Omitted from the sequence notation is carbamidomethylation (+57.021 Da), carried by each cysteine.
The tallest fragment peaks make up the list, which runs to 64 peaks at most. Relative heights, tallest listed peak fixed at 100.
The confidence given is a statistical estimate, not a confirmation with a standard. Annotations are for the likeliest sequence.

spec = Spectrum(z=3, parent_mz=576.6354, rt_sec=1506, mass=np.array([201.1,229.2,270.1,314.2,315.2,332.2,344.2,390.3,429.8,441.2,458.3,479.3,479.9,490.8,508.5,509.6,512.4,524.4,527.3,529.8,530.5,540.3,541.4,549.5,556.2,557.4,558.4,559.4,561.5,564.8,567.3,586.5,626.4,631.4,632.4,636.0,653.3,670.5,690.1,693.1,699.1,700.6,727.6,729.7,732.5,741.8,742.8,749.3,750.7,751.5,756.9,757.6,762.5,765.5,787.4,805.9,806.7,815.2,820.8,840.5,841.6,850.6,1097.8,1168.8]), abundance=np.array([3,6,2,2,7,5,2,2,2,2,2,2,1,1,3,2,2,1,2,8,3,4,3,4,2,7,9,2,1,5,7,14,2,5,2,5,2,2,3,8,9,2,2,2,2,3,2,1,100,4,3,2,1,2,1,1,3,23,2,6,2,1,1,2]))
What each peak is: none made
Best hit: no reliable match

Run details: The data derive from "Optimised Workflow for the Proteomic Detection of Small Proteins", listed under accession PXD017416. Material from Bacillus subtilis subsp. subtilis str. 168 was analysed. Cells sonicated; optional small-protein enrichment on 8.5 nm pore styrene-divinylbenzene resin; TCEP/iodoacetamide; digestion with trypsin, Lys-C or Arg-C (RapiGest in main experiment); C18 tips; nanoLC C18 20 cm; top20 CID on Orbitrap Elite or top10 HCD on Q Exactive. Recorded for this sample: strain: 168 trp+; material: cells (intracellular proteins); extract: Lys-C digest; method: LTQ Orbitrap Elite, CID. The digest was prepared with trypsin. Method used for fragmentation: CID. Expect fragment mass errors of up to 0.5 m/z.